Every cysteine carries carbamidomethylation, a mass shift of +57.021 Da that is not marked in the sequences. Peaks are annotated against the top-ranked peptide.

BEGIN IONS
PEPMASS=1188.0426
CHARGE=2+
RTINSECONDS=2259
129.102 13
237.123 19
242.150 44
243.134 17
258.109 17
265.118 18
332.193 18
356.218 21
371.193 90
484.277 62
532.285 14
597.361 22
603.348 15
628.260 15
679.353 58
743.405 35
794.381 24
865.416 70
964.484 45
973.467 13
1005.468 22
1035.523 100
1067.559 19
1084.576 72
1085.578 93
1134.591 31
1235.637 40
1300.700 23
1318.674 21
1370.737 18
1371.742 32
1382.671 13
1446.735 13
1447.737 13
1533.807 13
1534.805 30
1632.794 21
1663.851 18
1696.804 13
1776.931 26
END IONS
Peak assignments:
532.285 y(5)
679.353 y(6)
794.381 y(7)
865.416 y(8)
964.484 y(9)
1035.523 y(10)
1134.591 y(11)
1235.637 y(12)
1382.671 y(13)
1696.804 y(16)
1005.468 y(19)^2
265.118 b(2)
1318.674 y(13)-64
1446.735 y(14)-64
1632.794 y(16)-64
973.467 y(19)-64^2
237.123 a(2)
628.260 internal PSEGEQ
1447.737 y(14)-64 iso1
Putative peptide: TYTPSEGEQM[+15.9949]TVAVADFQTAGR
Match probability: 99%
Modifications: oxidation on M10 | Molecular formula: C100H155N27O38S | Calculated mass: 2374.0747 Da | Error: -1.7 ppm | Cleavages seen: 12 of 21 | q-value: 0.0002 | Measured neutral mass: 2374.071 Da
Likely interfering peptide: IQELILEYASKPQQQGTLGQK, charge 2, m/z 1186.64; its peaks: b(2) 242.150, y(3) 332.193, b(3) 371.193, b(4) 484.277, b(5) 597.361, y(6) 603.348, y(10) 1084.576, y(13) 1370.737, y(14) 1533.807

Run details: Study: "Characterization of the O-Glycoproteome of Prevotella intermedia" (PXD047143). The analysed material came from Prevotella intermedia ATCC 25611 = DSM 20706. Experimental condition: strain: ATCC 25611. Peptides were generated by digestion with trypsin. Acquired on Orbitrap Fusion Lumos.